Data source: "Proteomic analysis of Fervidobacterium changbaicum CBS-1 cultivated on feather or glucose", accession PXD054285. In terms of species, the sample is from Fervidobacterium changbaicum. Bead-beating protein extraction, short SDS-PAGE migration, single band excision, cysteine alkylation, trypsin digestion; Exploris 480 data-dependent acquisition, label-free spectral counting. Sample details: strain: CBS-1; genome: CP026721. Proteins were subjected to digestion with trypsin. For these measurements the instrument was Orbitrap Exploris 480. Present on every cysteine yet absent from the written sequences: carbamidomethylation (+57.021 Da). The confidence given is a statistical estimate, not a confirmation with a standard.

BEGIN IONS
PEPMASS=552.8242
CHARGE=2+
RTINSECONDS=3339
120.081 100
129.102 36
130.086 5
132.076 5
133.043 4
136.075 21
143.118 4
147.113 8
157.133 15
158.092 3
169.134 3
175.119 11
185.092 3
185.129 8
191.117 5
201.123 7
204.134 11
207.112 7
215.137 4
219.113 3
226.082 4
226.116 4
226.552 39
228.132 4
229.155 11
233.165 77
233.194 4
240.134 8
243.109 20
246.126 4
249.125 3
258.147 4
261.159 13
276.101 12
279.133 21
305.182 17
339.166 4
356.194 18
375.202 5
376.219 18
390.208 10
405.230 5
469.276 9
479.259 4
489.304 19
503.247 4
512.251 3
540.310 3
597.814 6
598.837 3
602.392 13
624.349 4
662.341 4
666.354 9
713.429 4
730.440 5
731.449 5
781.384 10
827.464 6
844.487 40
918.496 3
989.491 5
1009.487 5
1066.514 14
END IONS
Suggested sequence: FINQIIATGK
Estimated confidence: near certain, 99%
Mods: none; Explained intensity: 56%; Bonds covered: 8 of 9; Protein: PDZ domain-containing protein (CBS1_03955, A0ABX5QR70); Residues: 247-256; Protein's organism: Fervidobacterium changbaicum; Measured neutral mass: 1103.634 Da
Fragment assignments: 147.113 = y1, 204.134 = y2, 305.182 = y3, 376.219 = y4, 489.304 = y5, 602.392 = y6, 730.440 = y7, 844.487 = y8, 261.159 = b2, 375.202 = b3, 129.102 = y1-H2O, 130.086 = y1-NH3, 827.464 = y8-NH3, 233.165 = a2, 243.109 = int(NQ), 356.194 = int(INQ), 469.276 = int(INQI), 120.081 = imm. F
Probable co-eluting peptide: LAFEKGEVDIYSQR (3+), giving 175.119 = y1, 185.129 = b2, 390.208 = y3, 666.354 = y5, 781.384 = y6, 989.491 = b9, 1066.514 = y9